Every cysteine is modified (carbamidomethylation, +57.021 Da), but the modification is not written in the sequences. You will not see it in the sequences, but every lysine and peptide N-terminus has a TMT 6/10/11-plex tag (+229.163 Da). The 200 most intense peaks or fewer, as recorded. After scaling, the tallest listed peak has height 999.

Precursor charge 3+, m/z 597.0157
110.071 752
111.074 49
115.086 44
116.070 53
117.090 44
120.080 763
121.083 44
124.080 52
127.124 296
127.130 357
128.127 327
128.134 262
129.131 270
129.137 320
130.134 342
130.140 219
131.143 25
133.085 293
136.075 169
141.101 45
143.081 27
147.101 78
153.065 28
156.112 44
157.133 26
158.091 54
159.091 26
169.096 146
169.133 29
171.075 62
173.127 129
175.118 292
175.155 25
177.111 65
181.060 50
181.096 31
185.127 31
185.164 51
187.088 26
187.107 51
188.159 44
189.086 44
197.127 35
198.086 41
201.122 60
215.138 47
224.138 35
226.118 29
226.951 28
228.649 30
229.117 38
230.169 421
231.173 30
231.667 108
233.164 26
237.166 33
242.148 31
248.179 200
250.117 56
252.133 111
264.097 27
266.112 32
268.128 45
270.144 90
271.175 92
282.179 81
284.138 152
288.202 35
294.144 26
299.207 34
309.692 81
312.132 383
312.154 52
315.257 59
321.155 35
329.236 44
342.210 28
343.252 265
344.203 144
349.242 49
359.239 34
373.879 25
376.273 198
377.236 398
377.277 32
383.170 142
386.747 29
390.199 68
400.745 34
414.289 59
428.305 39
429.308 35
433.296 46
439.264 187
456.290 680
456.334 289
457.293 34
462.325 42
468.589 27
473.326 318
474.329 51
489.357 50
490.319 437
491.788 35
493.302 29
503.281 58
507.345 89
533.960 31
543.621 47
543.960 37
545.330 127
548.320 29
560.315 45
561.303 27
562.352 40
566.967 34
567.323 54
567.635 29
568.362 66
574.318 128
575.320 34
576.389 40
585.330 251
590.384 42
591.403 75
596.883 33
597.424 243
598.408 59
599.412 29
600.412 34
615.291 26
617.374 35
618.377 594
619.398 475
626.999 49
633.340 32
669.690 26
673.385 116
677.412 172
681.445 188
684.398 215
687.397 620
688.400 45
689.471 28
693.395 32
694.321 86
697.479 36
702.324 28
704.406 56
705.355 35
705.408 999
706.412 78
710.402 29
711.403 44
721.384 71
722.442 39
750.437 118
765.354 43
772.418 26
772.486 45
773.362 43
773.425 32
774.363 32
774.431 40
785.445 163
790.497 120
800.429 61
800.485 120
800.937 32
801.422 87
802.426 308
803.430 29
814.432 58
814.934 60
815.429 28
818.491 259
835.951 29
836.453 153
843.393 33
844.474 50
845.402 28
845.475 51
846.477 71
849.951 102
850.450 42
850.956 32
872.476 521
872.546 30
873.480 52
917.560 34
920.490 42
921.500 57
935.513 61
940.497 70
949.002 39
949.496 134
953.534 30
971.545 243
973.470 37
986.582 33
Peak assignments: y1+ +R 175.118, y2+ +L 288.202, y3+ +A 359.239, y4+ +P 456.290, y4++ 228.649, y5+ +E 585.330, y6+ +V 684.398, y7+ +T 785.445, y8+ +S 872.476, y9+ +V 971.545, b1+ +F 377.236, b2+ +I 490.319, b3+ +Q 618.377, b4+ +S 705.408, b5+ +I 818.491, b6+ +V 917.560, y1-NH3+ 158.091, y2-NH3+ 271.175, y3-NH3+ 342.210, y4-NH3+ 439.264, y5-H2O+ 567.323, y9-H2O+ 953.534, b4-H2O+ 687.397, b5-H2O+ 800.485, b7-H2O+ 986.582, a1+ 349.242, a2+ 462.325, a3+ 590.384, a4+ 677.412, a5+ 790.497, int. PA-CO 141.101, int. AL-CO 157.133, int. PA 169.096, int. ST-H2O 171.075, int. SI-CO 173.127, int. AL 185.127, int. VS 187.107, int. ST 189.086, int. SI 201.122, int. VE 229.117, int. IQ 242.148, int. PAL 282.179, immonium F 120.080, cleaved tag 230.169, reporter ion 127.124, reporter ion 127.130, reporter ion 128.127, reporter ion 128.134, reporter ion 129.131, reporter ion 129.137, reporter ion 130.134, reporter ion 130.140, reporter ion 131.143, immonium F iso1 121.083, cleaved tag iso1 231.173, y4+ iso1 457.293, b4-H2O+ iso1 688.400, b4+ iso1 706.412, y8+ iso1 873.480
Peptide: FIQSIVSTVEPALR (0.99)
Chemical formula: C79[13C]4H138N19[15N]O23; Calculated monoisotopic mass: 1788.0348 Da; Intensity explained: 52%; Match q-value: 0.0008; Observed mass: 1788.025 Da; Specificity: one end was not made by the enzyme; Residues the ladder does not order: none

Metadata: Protease for the digest: trypsin. MS2 fragmentation method: HCD.